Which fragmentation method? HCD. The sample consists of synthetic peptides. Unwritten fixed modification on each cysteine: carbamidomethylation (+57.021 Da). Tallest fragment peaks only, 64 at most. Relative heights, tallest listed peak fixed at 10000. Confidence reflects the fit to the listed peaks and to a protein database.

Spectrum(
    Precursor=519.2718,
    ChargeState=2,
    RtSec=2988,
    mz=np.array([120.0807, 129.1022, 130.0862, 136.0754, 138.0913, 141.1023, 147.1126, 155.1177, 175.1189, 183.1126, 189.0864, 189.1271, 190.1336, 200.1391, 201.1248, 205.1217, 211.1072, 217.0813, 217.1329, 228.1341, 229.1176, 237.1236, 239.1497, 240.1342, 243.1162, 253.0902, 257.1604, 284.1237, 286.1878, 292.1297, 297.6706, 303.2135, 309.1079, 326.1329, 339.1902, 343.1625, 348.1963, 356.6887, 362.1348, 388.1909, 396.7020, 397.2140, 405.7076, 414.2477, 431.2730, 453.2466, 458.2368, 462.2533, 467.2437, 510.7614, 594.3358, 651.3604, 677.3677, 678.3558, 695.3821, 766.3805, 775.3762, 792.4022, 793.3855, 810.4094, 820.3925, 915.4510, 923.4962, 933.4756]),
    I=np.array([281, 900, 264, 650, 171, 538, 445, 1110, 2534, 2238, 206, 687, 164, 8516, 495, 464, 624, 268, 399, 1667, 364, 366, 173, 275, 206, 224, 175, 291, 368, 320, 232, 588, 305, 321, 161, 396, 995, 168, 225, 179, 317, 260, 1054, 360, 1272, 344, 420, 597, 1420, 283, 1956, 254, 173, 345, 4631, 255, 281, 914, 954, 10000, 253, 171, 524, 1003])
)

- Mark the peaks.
  * 175.1189 = y1
* 303.2135 = y2
* 431.2730 = y3
* 594.3358 = y4
* 297.6706 = y4²⁺
* 695.3821 = y5
* 348.1963 = y5²⁺
* 810.4094 = y6
* 405.7076 = y6²⁺
* 923.4962 = y7
* 462.2533 = y7²⁺
* 228.1341 = b2
* 343.1625 = b3
* 286.1878 = y2-NH3
* 414.2477 = y3-NH3
* 677.3677 = y5-H2O
* 678.3558 = y5-NH3
* 339.1902 = y5-H2O²⁺
* 792.4022 = y6-H2O
* 793.3855 = y6-NH3
* 396.7020 = y6-H2O²⁺
* 453.2466 = y7-H2O²⁺
* 211.1072 = b2-NH3
* 326.1329 = b3-NH3
* 200.1391 = a2
* 510.7614 = parent-NH3²⁺
* 189.0864 = int. DT-CO
* 201.1248 = int. LD-CO
* 217.0813 = int. DT
* 229.1176 = int. LD
* 257.1604 = int. QK
* 292.1297 = int. YQ
* 136.0754 = immonium Y

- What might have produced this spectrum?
  NLDTYQKR
ID confidence: 99%

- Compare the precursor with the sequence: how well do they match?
  By calculation the m/z is 519.2724, which means an error of -1.1 ppm.